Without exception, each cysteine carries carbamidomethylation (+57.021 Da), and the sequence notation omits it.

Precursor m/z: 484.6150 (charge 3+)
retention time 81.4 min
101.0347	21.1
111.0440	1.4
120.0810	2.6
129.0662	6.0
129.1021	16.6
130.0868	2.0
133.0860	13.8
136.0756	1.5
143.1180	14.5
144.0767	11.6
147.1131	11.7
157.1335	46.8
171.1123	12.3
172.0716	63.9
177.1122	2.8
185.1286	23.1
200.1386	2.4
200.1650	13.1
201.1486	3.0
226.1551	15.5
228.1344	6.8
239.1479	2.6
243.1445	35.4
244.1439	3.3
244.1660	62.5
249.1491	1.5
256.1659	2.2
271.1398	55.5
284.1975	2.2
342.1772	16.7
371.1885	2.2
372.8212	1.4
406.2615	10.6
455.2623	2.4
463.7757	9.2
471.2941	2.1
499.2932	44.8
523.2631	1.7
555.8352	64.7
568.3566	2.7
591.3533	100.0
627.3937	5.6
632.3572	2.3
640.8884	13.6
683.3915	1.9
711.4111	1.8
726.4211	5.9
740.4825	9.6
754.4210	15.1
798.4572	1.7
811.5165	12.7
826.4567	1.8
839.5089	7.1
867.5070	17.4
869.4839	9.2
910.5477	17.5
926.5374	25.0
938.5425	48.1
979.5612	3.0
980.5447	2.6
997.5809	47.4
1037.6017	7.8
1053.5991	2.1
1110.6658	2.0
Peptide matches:
1. [Carbamyl]-GAVAIADAIRGGLPK: 99%
Elemental formula: C63H110N20O19
Monoisotopic mass: 1450.8256 Da
Intensity explained: 80%
Backbone bonds with an ion: 12 of 14
Protein's organism: Homo sapiens
Identified fragments:
101.0347,b1
129.1021,y1-H2O
130.0868,y1-NH3
143.1180,int AV-CO
144.0767,a2
147.1131,y1
157.1335,int AI-CO
171.1123,int AV
172.0716,b2
185.1286,int AI
226.1551,y2-H2O
228.1344,int GGL
243.1445,a3
244.1660,y2
256.1659,int AIA
271.1398,b3
284.1975,int VAI
342.1772,b4
406.2615,y8²⁺
455.2623,b5
463.7757,y9²⁺
471.2941,y5
499.2932,y10²⁺
555.8352,y11²⁺
591.3533,y12²⁺
627.3937,y6
640.8884,y13²⁺
726.4211,prec²⁺
740.4825,y7
811.5165,y8
926.5374,y9
979.5612,y10-H2O
980.5447,y10-NH3
997.5809,y10
1110.6658,y11

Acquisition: Taxonomy: Homo sapiens. The sample: strain: U2OS; treatment: hydroxyurea; time: 24 h; extract: His10-SUMO-2 conjugate purification (denaturing). enzyme=trypsin. Precursors were fragmented using HCD.